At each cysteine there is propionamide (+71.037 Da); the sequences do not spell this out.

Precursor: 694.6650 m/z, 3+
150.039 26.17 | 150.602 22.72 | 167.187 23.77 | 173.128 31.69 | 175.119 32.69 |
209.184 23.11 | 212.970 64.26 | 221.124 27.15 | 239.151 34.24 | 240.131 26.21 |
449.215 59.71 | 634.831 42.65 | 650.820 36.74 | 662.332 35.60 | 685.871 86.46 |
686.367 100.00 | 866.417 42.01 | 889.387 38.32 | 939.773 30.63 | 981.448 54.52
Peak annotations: 449.215 (y3) | 662.332 (y5) | 866.417 (y7) | 889.387 (b9) | 981.448 (y8)
Match: QTVTGGESEIVDGFNVCQK 90%
Modified residues: only the fixed ones
Chemical formula: C87H140N24O33S
Calculated monoisotopic mass: 2080.9735 Da
Precursor error: -0.2 ppm
Bonds covered: 5 of 18
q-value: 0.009
Source protein: gamma-butyrobetaine dioxygenase (BBOX1, F1N4U6)
Residues: 222-240
Taxon: Bos taurus
Neutral mass: 2080.973 Da
Order not fixed by the main ion series: Q1-E9, I10-V11, G13-F14, N15-V16, C17-K19

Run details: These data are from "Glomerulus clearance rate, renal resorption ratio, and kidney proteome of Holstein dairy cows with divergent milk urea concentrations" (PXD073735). The sample was taken from Bos taurus. Conditions of this sample: strain: German Holstein; material: kidney cortex and medulla; medium: total mixed ration, 15% crude protein. Digestion: trypsin. The instrument was Q Exactive HF.